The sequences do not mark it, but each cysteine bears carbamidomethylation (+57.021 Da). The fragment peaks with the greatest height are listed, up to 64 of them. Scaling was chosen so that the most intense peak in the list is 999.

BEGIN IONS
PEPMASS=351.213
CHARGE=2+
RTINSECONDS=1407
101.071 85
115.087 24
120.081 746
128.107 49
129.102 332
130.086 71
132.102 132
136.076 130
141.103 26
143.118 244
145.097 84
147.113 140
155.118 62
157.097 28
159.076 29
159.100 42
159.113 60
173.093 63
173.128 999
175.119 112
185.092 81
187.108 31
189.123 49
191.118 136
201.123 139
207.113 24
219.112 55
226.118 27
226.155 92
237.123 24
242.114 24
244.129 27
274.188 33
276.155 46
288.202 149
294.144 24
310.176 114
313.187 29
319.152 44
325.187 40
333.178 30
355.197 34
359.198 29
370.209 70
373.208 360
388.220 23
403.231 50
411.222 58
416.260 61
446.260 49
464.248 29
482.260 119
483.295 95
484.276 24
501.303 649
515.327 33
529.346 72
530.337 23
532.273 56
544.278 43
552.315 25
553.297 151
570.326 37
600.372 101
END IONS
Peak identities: 132.102 [y(1) +L]; 189.123 [y(2) +G]; 276.155 [y(3) +S]; 373.208 [y(4) +P]; 501.303 [y(5) +K]; 600.372 [y(6) +V]; 201.123 [b(2) +TV]; 570.326 [b(6)]; 355.197 [y(4)-H2O]; 483.295 [y(5)-H2O]; 484.276 [y(5)-NH3]; 552.315 [b(6)-H2O]; 553.297 [b(6)-NH3]; 173.128 [a(2)]; 157.097 [PS-CO internal]; 185.092 [PS internal]; 226.155 [KP internal]; 242.114 [PSG internal]; 313.187 [KPS internal]; 370.209 [KPSG internal]
Call: TVKPSGL (high, 99%)
Elemental formula: C31H56N8O10
Theoretical neutral mass: 700.4119 Da
Intensity explained: 46%
Backbone bonds with an ion: 6 of 6
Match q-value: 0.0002
Protein match: NAD-dependent epimerase/dehydratase domain-containing protein (AXG93_1757s1090, A0A176WNV3)
Location: 485-491
Protein's organism: Marchantia polymorpha

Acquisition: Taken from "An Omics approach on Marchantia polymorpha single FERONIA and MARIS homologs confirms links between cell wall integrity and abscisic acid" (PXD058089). The sample is from Marchantia polymorpha. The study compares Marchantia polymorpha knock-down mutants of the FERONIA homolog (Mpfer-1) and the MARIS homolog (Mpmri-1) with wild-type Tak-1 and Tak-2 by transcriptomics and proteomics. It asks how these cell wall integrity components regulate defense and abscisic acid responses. Sample details: run type: fraction series; material: thallus with rhizoids; pooled conditions: Tak-1, Tak-2, Mpfer-1, Mpmri-1; extract: strong cation exchange fractionation; fraction: SCX fraction 6. The peptides result from digestion with trypsin. Fragment spectra were generated by HCD and measured on Q Exactive Plus.